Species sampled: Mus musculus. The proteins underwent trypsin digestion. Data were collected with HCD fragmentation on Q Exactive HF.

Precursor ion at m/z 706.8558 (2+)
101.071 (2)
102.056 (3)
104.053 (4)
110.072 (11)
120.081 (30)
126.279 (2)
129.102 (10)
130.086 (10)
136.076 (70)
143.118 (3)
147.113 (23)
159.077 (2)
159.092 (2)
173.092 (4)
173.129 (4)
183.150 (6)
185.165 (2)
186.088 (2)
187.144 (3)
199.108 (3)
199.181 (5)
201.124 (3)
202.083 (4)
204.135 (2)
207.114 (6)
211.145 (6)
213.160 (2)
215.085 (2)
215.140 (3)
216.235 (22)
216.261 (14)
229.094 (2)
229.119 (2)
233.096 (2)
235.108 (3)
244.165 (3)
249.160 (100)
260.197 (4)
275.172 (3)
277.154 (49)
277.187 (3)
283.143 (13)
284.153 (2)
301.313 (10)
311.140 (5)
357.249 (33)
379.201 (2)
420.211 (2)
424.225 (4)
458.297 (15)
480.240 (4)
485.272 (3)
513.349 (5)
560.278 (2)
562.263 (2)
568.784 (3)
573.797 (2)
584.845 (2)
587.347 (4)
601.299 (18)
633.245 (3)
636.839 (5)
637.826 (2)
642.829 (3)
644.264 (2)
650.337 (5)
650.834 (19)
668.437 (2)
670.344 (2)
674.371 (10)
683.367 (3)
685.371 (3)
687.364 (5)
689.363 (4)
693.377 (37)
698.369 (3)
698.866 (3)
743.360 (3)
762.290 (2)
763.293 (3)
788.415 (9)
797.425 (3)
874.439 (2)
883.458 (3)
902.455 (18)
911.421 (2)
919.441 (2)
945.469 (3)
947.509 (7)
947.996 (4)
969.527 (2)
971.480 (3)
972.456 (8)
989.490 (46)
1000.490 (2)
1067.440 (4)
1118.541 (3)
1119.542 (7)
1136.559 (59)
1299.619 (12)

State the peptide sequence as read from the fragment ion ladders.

The precursor appears at m/z 706.8558 with charge 2+; its neutral mass is 1411.697 Da.

y ions, from the C-terminus, starting at water plus a proton (19.018):
y1 147.113: +128.095 = K
y2 260.197: +113.084 = L/I
y3 357.249: +97.052 = P
y4 458.297: +101.048 = T
y6 674.371: +216.074 = a gap that fits C + L/I, or D + T, or E + S (order open)
y7 788.415: +114.044 = N
y8 902.455: +114.040 = N
y9 989.490: +87.035 = S
y10 1136.559: +147.069 = F
y11 1299.619: +163.060 = Y
Final y -> MH+: 113.09 = L/I

b series from the N-terminal end, starting value H+ (1.007):
b2 277.154: +276.147 = a gap that fits L/I + Y (order open)
b3 424.225: +147.071 = F

Putting the steps together: LYFSNN[216.074]TPLK. This is not a full sequence. L is written for L/I.

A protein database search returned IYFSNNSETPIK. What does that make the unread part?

216.074 = SE (calculated 216.075)
Peptide mass: 1411.698 Da (calculated).

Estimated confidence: 99%
Fragment assignments: 102.06 = immonium E, 120.08 = immonium F, 129.10 = y1-18, 130.09 = y1-17, 136.08 = immonium Y, 147.11 = y1, 183.15 = internal-PI-28, 199.11 = internal-TP, 202.08 = internal-SN, 207.11 = internal-FS-28, 211.15 = internal-PI, 229.09 = internal-NN, 235.11 = internal-FS, 249.16 = a2, 260.20 = y2, 277.15 = b2, 283.14 = internal-YF-28, 311.14 = internal-YF, 357.25 = y3, 424.23 = b3, 458.30 = y4, 568.78 = y10(2+), 674.37 = y6, 788.42 = y7, 902.46 = y8, 971.48 = y9-18, 972.46 = y9-17, 989.49 = y9, 1118.54 = y10-18, 1119.54 = y10-17, 1136.56 = y10, 1299.62 = y11